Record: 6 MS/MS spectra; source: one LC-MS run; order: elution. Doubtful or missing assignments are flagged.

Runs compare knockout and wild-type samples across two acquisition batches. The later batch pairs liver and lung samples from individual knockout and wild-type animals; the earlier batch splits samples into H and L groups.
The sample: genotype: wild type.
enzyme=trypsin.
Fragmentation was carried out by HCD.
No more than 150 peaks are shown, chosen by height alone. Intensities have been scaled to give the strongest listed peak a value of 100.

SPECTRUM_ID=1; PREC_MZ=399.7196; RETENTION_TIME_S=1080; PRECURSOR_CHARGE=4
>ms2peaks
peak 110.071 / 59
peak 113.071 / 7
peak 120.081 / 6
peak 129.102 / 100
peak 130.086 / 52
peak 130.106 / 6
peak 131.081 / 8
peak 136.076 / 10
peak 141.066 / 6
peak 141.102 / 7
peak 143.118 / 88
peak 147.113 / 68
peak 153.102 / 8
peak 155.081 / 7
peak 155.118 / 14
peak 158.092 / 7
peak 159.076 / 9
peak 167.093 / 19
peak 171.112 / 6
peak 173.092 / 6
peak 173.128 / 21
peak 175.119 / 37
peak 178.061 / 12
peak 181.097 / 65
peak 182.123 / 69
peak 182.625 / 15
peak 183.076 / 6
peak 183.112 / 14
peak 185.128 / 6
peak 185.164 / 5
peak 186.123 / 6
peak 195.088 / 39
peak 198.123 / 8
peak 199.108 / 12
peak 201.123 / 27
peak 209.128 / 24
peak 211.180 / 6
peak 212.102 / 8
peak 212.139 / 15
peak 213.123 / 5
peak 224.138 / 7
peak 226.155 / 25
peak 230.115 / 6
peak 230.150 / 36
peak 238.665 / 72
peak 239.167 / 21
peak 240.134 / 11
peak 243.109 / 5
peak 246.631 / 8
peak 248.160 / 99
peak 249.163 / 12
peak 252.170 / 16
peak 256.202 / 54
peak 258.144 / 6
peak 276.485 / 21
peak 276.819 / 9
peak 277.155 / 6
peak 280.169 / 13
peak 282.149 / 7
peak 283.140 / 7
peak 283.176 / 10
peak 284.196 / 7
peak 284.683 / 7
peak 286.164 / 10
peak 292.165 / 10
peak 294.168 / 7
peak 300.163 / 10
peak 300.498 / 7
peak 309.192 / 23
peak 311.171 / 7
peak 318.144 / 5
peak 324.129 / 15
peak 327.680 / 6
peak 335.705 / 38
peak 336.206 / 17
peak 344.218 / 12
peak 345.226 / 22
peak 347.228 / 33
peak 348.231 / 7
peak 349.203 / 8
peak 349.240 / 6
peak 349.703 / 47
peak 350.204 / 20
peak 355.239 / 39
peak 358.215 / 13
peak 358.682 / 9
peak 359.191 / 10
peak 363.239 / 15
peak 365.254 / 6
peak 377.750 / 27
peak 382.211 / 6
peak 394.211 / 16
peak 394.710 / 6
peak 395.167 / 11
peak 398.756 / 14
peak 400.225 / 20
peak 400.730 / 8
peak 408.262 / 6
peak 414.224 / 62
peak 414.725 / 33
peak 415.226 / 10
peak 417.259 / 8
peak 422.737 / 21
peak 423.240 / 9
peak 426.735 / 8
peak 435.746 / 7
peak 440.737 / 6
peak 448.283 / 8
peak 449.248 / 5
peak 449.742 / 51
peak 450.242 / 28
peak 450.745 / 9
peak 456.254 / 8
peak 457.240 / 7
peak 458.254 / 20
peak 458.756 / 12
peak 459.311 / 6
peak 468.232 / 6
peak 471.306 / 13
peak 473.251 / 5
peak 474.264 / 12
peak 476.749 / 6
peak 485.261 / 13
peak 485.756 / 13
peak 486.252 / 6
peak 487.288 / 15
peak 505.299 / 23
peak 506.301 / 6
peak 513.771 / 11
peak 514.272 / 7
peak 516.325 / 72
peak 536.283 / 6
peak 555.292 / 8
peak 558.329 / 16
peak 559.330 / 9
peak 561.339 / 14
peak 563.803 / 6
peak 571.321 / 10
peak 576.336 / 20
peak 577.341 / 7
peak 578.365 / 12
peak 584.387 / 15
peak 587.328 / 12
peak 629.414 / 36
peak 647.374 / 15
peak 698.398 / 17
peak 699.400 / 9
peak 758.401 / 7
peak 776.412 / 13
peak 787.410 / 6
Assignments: 147.11 y1 +K; 248.16 y2 +T; 347.23 y3 +V; 448.28 y4 +T; 505.30 y5 +G; 576.34 y6 +A; 647.37 y7 +A; 776.41 y8 +E; 457.24 y9++ +H; 485.76 y10++ +G; 186.12 b1 +(+57.02)-K; 283.18 b2 +P; 414.22 b3 +M; 129.10 y1-H2O; 130.09 y1-NH3; 230.15 y2-H2O; 487.29 y5-H2O; 558.33 y6-H2O; 758.40 y8-H2O; 476.75 y10-H2O++; 212.10 int(AGT-H2O); 230.12 int(AGT); 240.13 int(GTV-H2O); 258.14 int(GTV); 324.13 int(GHE); 359.19 int(GTVT); 395.17 int(GHEA); 110.07 imm. H; 130.11 y1-H2O isotope; 249.16 y2 isotope; 348.23 y3 isotope; 415.23 b3 isotope; 506.30 y5 isotope; 559.33 y6-H2O isotope; 577.34 y6 isotope
Likeliest peptide: (+57.02)-KPMVLGHEAAGTVTK
ID confidence: low
Alternative assignments: KPM(+57.02)VLGHEAAGTVTK [very low]
The peaks do not settle the modification site.

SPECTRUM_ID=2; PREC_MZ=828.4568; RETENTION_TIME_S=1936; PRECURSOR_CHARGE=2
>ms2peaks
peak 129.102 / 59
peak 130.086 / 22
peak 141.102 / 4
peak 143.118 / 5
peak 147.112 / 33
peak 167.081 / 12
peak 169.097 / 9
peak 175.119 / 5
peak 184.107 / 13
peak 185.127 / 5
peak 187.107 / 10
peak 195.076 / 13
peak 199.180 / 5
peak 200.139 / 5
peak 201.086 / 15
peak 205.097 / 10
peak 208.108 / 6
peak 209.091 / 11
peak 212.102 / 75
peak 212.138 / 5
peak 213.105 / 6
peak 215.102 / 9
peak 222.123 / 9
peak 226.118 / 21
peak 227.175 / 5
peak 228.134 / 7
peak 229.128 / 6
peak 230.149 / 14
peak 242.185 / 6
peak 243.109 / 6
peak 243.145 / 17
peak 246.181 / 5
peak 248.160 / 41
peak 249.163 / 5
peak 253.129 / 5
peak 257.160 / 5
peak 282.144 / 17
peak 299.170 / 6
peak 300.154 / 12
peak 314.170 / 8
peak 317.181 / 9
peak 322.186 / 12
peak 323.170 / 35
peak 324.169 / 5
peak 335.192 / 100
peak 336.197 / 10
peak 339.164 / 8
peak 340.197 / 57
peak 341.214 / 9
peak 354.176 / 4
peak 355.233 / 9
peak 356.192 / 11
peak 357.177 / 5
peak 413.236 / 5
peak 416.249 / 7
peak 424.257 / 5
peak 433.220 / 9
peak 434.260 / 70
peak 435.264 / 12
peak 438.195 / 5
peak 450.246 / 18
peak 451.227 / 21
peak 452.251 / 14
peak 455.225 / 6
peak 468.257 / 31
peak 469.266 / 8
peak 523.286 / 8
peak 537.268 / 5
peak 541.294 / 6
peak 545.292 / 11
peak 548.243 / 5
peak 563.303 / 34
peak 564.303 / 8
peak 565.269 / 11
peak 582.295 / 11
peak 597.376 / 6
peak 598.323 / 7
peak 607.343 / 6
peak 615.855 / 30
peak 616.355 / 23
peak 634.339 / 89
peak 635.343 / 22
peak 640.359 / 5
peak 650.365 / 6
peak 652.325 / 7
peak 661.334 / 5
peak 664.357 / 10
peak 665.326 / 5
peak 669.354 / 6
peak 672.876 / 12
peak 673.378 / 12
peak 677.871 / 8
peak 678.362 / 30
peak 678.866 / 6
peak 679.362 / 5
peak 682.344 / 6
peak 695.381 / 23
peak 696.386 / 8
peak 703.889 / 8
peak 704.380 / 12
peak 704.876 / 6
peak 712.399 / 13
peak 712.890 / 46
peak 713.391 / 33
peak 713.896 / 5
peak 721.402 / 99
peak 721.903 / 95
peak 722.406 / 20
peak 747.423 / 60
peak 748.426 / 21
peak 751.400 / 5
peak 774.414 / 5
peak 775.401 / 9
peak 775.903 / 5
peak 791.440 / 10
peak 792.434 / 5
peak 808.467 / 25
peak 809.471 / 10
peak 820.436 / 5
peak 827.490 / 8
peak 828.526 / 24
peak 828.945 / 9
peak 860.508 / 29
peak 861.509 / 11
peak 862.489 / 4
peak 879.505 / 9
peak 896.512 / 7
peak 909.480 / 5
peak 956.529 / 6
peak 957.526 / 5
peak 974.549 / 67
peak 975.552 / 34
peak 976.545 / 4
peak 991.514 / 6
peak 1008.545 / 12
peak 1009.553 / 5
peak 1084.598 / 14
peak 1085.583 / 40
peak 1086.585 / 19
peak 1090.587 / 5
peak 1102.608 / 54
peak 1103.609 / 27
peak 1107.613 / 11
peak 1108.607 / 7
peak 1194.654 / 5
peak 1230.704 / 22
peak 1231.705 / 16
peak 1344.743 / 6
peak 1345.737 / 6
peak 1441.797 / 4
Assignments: 147.11 y1 +K; 248.16 y2 +T; 335.19 y3 +S; 434.26 y4 +V; 563.30 y5 +E; 634.34 y6 +A; 747.42 y7 +I; 860.51 y8 +L; 974.55 y9 +N; 1102.61 y10 +Q; 1230.70 y11 +K; 615.86 y11++; 1344.74 y12 +N; 672.88 y12++; 1441.80 y13 +P; 721.40 y13++; 215.10 b2 +VD; 682.34 b6; 909.48 b8 +NL; 129.10 y1-H2O; 130.09 y1-NH3; 230.15 y2-H2O; 317.18 y3-H2O; 416.25 y4-H2O; 545.29 y5-H2O; 1084.60 y10-H2O; 1085.58 y10-NH3; 607.34 y11-NH3++; 664.36 y12-NH3++; 712.40 y13-H2O++; 712.89 y13-NH3++; 537.27 b5-NH3; 665.33 b6-NH3; 187.11 a2; 184.11 int(PN-CO); 185.13 int(IA); 199.18 int(LI-CO); 200.14 int(NL-CO); 201.09 int(AE); 212.10 int(PN); 227.18 int(LI); 228.13 int(NL); 243.11 int(QN); 243.15 int(NK); 257.16 int(KQ); 282.14 int(AEV-H2O); 300.15 int(AEV); 314.17 int(IAE); 340.20 int(PNK); 356.19 int(QNL); 413.24 int(IAEV); 455.23 int(DPNK); 468.26 int(PNKQ); 582.30 int(PNKQN); 695.38 int(PNKQNL); 213.11 int(PN) isotope; 249.16 y2 isotope; 336.20 y3 isotope; 435.26 y4 isotope; 564.30 y5 isotope; 616.36 y11++ isotope; 635.34 y6 isotope; 673.38 y12++ isotope; 696.39 int(PNKQNL) isotope; 713.39 y13-NH3++ isotope; 713.90 y13-NH3++ 2nd isotope; 721.90 y13++ isotope; 722.41 y13++ 2nd isotope; 748.43 y7 isotope; 861.51 y8 isotope; 975.55 y9 isotope; 1086.59 y10-NH3 isotope; 1103.61 y10 isotope; 1231.71 y11 isotope; 1345.74 y12 isotope
Likeliest peptide: VDPNKQNLIAEVSTK
ID confidence: high
Matched intensity: 73%; Stretches of unproven order: V1-D2

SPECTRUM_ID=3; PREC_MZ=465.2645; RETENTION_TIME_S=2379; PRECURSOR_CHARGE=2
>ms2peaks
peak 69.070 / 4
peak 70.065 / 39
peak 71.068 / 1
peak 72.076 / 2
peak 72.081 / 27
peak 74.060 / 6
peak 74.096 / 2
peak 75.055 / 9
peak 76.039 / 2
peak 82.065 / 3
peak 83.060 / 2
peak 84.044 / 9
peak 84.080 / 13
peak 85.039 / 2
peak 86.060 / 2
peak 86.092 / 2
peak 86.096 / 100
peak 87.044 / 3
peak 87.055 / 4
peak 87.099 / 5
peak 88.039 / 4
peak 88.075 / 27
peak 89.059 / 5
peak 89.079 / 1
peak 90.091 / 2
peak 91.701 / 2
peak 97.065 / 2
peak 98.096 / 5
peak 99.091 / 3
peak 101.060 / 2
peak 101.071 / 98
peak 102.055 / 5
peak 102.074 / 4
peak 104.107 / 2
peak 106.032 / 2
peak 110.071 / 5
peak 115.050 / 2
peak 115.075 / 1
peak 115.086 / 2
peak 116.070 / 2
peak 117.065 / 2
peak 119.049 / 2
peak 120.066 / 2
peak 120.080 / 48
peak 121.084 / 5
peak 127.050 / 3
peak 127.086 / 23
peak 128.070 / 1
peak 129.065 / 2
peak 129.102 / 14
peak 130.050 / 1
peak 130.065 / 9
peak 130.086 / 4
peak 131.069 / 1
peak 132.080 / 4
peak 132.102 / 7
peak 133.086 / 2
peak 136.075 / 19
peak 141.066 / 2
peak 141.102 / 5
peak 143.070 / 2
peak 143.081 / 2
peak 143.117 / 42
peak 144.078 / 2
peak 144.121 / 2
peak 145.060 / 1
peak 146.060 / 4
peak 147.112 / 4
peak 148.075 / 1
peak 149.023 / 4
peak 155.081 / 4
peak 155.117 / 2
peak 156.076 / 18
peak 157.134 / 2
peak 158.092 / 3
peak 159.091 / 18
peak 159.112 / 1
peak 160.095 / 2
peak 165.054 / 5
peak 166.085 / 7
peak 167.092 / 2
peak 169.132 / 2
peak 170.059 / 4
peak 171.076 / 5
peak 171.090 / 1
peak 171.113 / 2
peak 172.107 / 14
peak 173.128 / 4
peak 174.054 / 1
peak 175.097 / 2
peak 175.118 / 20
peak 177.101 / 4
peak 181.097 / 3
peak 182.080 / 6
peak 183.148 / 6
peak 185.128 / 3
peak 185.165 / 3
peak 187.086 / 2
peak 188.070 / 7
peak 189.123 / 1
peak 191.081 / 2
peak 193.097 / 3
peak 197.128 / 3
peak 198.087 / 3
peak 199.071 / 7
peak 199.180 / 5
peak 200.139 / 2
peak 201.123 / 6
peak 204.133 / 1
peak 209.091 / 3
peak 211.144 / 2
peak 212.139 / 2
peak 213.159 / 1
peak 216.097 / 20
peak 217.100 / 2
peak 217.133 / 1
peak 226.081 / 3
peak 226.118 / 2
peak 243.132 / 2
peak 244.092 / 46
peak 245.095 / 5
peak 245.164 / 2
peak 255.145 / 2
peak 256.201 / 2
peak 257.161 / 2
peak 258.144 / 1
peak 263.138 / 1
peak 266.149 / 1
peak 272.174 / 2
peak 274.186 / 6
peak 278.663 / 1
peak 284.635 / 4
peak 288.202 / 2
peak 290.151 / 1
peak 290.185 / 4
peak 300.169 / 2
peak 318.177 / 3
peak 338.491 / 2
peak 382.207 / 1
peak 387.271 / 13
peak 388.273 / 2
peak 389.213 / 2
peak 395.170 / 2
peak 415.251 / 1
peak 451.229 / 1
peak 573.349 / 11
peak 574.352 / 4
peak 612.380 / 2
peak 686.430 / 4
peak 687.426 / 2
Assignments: 175.12 y1 +R; 274.19 y2 +V; 387.27 y3 +L; 573.35 y4 +W; 686.43 y5 +I; 129.07 b1 +(+57.02)-A; 244.09 b2 +D; 158.09 y1-NH3; 257.16 y2-NH3; 278.66 y4-NH3++; 226.08 b2-H2O; 101.07 a1; 216.10 a2; 185.17 int(LV-CO); 213.16 int(LV); 272.17 int(IW-CO); 300.17 int(IW); 72.08 imm. V; 86.10 imm. L/I; 88.04 imm. D; 159.09 imm. W; 87.10 imm. L/I isotope; 102.07 a1 isotope; 160.10 imm. W isotope; 217.10 a2 isotope; 245.10 b2 isotope; 388.27 y3 isotope; 574.35 y4 isotope
Likeliest peptide: (+57.02)-ADIWLVR
ID confidence: medium

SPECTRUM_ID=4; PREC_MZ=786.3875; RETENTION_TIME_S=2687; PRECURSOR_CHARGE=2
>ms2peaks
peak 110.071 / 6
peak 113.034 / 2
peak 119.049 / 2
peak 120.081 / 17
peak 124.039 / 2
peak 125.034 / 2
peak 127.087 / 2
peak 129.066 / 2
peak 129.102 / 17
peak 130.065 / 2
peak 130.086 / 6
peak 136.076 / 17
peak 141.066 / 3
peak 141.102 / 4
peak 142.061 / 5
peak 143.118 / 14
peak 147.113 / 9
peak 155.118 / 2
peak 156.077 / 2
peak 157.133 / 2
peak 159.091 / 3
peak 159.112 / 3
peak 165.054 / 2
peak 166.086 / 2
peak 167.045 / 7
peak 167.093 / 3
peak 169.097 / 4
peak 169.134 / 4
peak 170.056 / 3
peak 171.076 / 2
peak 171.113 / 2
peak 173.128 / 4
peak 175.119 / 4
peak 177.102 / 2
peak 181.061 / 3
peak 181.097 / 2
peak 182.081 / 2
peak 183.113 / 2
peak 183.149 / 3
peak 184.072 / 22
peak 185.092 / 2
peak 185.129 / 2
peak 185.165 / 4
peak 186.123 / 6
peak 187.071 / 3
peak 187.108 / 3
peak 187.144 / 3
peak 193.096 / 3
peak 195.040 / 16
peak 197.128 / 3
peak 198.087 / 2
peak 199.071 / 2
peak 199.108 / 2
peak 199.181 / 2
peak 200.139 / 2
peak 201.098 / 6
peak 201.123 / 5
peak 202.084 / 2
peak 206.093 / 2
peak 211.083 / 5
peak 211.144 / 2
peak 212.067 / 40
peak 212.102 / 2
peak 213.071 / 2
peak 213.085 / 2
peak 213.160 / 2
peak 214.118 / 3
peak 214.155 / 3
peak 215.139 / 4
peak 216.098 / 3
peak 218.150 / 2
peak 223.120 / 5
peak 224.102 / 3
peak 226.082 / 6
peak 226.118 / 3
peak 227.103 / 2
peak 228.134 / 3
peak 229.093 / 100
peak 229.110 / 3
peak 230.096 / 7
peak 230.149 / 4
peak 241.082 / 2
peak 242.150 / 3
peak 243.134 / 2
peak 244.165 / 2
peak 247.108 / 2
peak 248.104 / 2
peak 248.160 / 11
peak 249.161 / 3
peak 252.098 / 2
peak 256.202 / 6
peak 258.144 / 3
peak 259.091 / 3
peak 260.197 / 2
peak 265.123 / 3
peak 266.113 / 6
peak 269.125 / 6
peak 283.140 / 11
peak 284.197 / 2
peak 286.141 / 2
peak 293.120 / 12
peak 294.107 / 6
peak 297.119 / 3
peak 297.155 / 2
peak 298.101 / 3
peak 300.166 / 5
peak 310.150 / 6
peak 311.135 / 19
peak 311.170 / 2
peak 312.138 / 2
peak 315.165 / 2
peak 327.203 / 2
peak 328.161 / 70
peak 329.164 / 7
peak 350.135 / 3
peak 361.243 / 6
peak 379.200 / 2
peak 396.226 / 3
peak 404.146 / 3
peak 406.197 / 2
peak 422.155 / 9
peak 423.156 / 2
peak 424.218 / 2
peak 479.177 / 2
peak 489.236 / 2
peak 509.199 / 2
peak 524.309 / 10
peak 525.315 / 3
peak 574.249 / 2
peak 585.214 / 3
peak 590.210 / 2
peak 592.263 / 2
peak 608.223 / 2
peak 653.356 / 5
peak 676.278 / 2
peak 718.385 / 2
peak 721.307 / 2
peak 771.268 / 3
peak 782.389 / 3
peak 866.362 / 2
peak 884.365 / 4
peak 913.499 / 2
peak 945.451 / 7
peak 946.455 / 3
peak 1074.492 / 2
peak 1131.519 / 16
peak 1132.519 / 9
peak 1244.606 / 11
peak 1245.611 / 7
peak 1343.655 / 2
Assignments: 147.11 y1 +K; 248.16 y2 +T; 361.24 y3 +I; 524.31 y4 +Y; 653.36 y5 +E; 782.39 y6 +E; 945.45 y7 +Y; 1074.49 y8 +E; 1131.52 y9 +G; 1244.61 y10 +L; 1343.66 y11 +V; 229.09 b2 +NN; 328.16 b3 +V; 129.10 y1-H2O; 130.09 y1-NH3; 230.15 y2-H2O; 211.08 b2-H2O; 212.07 b2-NH3; 310.15 b3-H2O; 311.14 b3-NH3; 424.22 b4-NH3; 201.10 a2; 300.17 a3; 143.12 int(LG-CO); 171.11 int(LG); 185.17 int(VL-CO); 186.12 int(NV-CO); 187.07 int(GE); 187.14 int(IT-CO); 197.13 int(IT-H2O); 213.16 int(VL); 214.12 int(NV); 215.14 int(IT); 241.08 int(EE-H2O); 259.09 int(EE); 327.20 int(NVL); 350.14 int(GEY); 404.15 int(EYE-H2O); 406.20 int(EYI); 422.16 int(EYE); 479.18 int(GEYE); 136.08 imm. Y; 213.07 b2-NH3 isotope; 230.10 b2 isotope; 312.14 b3-NH3 isotope; 329.16 b3 isotope; 423.16 int(EYE) isotope; 525.32 y4 isotope; 946.46 y7 isotope; 1132.52 y9 isotope; 1245.61 y10 isotope
Likeliest peptide: NNVLGEYEEYITK
ID confidence: high
Matched intensity: 60%; Stretches of unproven order: none

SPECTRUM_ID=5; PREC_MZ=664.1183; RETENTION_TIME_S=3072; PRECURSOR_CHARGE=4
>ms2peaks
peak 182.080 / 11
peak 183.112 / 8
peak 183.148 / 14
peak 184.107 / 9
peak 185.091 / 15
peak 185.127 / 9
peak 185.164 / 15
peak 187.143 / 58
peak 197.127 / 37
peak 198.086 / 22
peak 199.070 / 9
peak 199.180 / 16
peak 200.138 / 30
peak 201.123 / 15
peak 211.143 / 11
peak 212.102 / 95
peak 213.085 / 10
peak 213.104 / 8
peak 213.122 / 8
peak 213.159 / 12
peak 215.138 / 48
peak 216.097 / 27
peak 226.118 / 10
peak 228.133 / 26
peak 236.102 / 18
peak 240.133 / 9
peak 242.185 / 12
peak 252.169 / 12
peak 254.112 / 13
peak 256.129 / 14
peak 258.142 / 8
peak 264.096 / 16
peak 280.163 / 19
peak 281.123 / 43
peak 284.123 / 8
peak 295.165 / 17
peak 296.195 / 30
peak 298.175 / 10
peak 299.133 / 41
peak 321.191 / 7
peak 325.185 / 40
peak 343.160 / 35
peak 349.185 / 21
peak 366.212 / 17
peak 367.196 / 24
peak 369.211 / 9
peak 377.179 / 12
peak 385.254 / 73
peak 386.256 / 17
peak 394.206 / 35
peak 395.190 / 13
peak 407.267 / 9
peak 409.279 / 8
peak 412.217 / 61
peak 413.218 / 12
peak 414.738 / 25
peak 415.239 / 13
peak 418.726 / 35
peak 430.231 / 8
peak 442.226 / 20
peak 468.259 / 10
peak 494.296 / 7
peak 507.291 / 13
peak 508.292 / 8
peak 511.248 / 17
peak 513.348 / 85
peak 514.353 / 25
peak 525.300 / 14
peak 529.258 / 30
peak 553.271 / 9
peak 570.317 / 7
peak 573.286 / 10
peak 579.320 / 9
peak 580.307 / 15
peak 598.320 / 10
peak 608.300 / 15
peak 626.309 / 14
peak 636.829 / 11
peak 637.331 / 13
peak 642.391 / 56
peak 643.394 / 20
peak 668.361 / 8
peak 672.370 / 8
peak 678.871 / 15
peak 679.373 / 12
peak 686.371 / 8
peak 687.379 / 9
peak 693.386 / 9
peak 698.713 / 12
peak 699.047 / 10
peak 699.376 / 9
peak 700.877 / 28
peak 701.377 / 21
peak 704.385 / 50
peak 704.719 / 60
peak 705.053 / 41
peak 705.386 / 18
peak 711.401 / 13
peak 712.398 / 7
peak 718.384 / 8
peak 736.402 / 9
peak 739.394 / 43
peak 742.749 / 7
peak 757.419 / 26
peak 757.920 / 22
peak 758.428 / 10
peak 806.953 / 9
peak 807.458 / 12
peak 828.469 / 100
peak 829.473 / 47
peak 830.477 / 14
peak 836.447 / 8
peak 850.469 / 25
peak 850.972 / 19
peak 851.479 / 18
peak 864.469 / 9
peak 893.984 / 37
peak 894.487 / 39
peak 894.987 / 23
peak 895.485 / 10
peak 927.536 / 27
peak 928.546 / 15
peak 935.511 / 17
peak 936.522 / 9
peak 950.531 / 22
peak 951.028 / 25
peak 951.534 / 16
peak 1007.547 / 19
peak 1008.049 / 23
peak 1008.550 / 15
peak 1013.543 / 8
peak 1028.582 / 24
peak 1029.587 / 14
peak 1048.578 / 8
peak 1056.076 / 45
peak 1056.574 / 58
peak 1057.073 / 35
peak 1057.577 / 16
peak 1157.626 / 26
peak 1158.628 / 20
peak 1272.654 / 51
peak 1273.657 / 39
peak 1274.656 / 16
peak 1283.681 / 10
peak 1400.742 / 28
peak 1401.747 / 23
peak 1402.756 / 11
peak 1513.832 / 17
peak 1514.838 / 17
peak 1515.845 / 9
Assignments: 385.25 y3 +PLR; 513.35 y4 +K; 642.39 y5 +E; 828.47 y6 +W; 414.74 y6++; 927.54 y7 +V; 1028.58 y8 +T; 1157.63 y9 +E; 579.32 y9++; 1272.65 y10 +D; 636.83 y10++; 1400.74 y11 +K; 700.88 y11++; 1513.83 y12 +L; 757.42 y12++; 806.95 y13++ +V; 850.47 y14++ +S; 893.98 y15++ +S; 950.53 y16++ +L; 1007.55 y17++ +N; 1056.08 y18++ +P; 704.39 y18+++; 216.10 b2 +(+57.02)-GT; 430.23 b4 +TL; 570.32 y9-H2O++; 198.09 b2-H2O; 299.13 b3-H2O; 412.22 b4-H2O; 525.30 b5-H2O; 736.40 b7-H2O; 183.11 int(LS-H2O); 183.15 int(IP-CO); 184.11 int(PN-CO); 185.16 int(VL-CO); 187.14 int(TL-CO); 197.13 int(TL-H2O); 200.14 int(NL-CO); 201.12 int(LS); 211.14 int(IP); 212.10 int(PN); 213.16 int(VL); 215.14 int(TL); 228.13 int(NL); 240.13 int(EK-H2O); 242.19 int(LK); 258.14 int(EK); 325.19 int(IPN); 598.32 int(PNLSSV); 213.10 int(PN) isotope; 386.26 y3 isotope; 413.22 b4-H2O isotope; 415.24 y6++ isotope; 514.35 y4 isotope; 637.33 y10++ isotope; 643.39 y5 isotope; 701.38 y11++ isotope; 704.72 y18+++ isotope; 705.05 y18+++ 2nd isotope; 705.39 y18+++ 3rd isotope; 757.92 y12++ isotope; 758.43 y12++ 2nd isotope; 807.46 y13++ isotope; 829.47 y6 isotope; 830.48 y6 2nd isotope; 850.97 y14++ isotope; 851.48 y14++ 2nd isotope; 894.49 y15++ isotope; 894.99 y15++ 2nd isotope; 895.49 y15++ 3rd isotope; 928.55 y7 isotope; 951.03 y16++ isotope; 951.53 y16++ 2nd isotope; 1008.05 y17++ isotope; 1008.55 y17++ 2nd isotope; 1029.59 y8 isotope; 1056.57 y18++ isotope; 1057.07 y18++ 2nd isotope; 1057.58 y18++ 3rd isotope; 1158.63 y9 isotope; 1273.66 y10 isotope; 1274.66 y10 2nd isotope; 1401.75 y11 isotope; 1402.76 y11 2nd isotope; 1514.84 y12 isotope; 1515.85 y12 2nd isotope
Likeliest peptide: (+57.02)-GTTLIPNLSSVLKDETVWEKPLR
ID confidence: low

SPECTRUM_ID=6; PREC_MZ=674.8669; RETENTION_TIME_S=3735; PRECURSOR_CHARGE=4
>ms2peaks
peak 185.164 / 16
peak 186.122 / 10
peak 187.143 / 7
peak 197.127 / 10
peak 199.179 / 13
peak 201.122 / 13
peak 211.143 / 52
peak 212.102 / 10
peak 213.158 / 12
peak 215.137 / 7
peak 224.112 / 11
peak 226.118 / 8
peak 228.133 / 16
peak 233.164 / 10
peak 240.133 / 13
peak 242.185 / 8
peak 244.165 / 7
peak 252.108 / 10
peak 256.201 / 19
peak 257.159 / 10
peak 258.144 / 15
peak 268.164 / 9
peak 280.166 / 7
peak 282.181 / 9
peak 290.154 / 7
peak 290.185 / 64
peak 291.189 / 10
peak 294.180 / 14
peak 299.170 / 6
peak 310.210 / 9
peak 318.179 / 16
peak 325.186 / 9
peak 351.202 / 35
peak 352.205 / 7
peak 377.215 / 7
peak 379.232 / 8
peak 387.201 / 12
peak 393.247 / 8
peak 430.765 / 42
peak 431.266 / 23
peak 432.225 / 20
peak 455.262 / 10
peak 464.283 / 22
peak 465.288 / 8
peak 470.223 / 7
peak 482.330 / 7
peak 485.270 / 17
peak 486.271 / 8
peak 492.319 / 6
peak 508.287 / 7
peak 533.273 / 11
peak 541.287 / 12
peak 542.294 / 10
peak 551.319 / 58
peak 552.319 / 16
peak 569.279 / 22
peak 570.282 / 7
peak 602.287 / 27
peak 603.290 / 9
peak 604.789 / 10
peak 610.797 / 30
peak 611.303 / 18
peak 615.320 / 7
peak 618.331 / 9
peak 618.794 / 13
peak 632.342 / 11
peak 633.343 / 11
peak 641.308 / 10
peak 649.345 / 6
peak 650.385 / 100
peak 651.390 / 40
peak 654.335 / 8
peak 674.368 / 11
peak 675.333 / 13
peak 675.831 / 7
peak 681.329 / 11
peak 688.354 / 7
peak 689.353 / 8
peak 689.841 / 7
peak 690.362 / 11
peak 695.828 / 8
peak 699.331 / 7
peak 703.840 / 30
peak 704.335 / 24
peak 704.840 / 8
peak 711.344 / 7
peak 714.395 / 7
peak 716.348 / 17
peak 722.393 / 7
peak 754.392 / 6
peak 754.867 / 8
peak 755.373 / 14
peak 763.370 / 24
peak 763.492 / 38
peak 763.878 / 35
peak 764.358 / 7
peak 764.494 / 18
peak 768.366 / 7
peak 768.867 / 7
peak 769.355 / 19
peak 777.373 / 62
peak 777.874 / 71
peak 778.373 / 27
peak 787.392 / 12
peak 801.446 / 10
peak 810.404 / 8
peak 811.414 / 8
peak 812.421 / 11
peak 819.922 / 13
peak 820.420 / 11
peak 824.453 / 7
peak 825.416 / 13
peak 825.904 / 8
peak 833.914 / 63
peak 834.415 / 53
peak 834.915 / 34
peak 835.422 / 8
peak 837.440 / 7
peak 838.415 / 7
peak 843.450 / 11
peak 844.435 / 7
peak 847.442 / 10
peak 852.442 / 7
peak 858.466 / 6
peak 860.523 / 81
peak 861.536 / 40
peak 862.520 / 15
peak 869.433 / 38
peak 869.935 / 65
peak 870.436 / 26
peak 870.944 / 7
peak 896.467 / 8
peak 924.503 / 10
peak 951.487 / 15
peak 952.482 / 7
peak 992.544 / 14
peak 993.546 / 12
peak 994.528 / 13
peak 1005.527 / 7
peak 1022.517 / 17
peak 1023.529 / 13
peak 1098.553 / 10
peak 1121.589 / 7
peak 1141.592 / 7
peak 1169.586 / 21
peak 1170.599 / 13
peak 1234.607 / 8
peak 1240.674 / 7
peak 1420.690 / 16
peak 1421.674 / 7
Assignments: 294.18 y2 +FK; 351.20 y3 +G; 464.28 y4 +L; 551.32 y5 +S; 650.39 y6 +V; 860.52 y8 +PL; 430.77 y8++; 318.18 b2 +(+57.02)-FL; 432.23 b3 +N; 569.28 b4 +H; 716.35 b5 +F; 787.39 b6 +A; 610.80 b9++ +NYR; 703.84 b10++ +W; 777.37 b11++ +F; 833.91 b12++ +L; 869.43 b13++ +A; 602.29 b9-NH3++; 768.37 b11-H2O++; 768.87 b11-NH3++; 290.19 a2; 541.29 a4; 688.35 a5; 185.16 int(LV-CO); 197.13 int(VP); 201.12 int(SL); 211.14 int(PL); 213.16 int(LV); 224.11 int(NH-CO); 228.13 int(LN); 240.13 int(SLG-H2O); 252.11 int(NH); 258.14 int(SLG); 268.16 int(AVP); 310.21 int(VPL); 431.27 int(FLAV); 291.19 a2 isotope; 352.21 y3 isotope; 465.29 y4 isotope; 552.32 y5 isotope; 570.28 b4 isotope; 611.30 b9++ isotope; 651.39 y6 isotope; 704.34 b10++ isotope; 704.84 b10++ 2nd isotope; 777.87 b11++ isotope; 778.37 b11++ 2nd isotope; 834.42 b12++ isotope; 834.92 b12++ 2nd isotope; 835.42 b12++ 3rd isotope; 869.94 b13++ isotope; 870.44 b13++ 2nd isotope; 870.94 b13++ 3rd isotope
Likeliest peptide: (+57.02)-FLNHFANYRWFLAVPLVSLGFK
ID confidence: medium